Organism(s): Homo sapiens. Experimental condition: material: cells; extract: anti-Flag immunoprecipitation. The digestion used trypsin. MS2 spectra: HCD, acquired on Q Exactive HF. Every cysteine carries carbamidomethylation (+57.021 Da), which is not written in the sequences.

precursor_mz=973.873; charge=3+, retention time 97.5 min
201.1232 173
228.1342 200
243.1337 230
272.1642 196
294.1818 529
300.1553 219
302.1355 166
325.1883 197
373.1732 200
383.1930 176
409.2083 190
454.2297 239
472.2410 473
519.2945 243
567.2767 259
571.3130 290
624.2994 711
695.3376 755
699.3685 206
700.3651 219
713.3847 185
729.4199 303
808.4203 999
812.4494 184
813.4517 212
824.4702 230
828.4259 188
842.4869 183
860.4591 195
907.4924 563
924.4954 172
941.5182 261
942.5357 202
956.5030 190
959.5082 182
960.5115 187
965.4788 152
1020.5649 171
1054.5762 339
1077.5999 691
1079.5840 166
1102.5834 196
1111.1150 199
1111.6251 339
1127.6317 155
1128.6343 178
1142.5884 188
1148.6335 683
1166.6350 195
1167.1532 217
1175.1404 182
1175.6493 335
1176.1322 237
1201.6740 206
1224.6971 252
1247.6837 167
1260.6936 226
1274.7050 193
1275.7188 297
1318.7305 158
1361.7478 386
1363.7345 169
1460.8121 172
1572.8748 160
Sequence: VAETAVQLFISGDKVNVAGLVLAGSADFK
Chance of being right: 0.99
Modified residues: none; Molecular formula: C132H215N33O41; Theoretical neutral mass: 2918.5753 Da; Cleavages seen: 20 of 28; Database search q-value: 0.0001; Protein: Eukaryotic peptide chain release factor subunit 1 (ETF1, P62495); Residues: 205-233; Neutral mass: 2918.597 Da; Order taken from the database: V1-E3, T4-A5, S11-K14, S25-A26, F28-K29
What each peak is:
201.1232	int. IS
228.1342	int. VQ
272.1642	a3
294.1818	y2
300.1553	b3
302.1355	int. AET
373.1732	int. AETA
383.1930	b4-H2O
409.2083	y3
454.2297	b5-H2O
472.2410	b5
567.2767	y5
571.3130	b6
624.2994	y6
695.3376	y7
699.3685	b7
808.4203	y8
812.4494	b8
828.4259	b16-NH3++
907.4924	y9
924.4954	y19++
941.5182	b9-H2O
959.5082	b9
960.5115	b9 iso1
1020.5649	y10
1054.5762	y21++
1077.5999	y11
1111.1150	y22++
1111.6251	y22++ iso1
1148.6335	y12
1166.6350	y23-NH3++
1175.1404	y23++
1175.6493	y23++ iso1
1247.6837	y13
1361.7478	y14
1460.8121	y15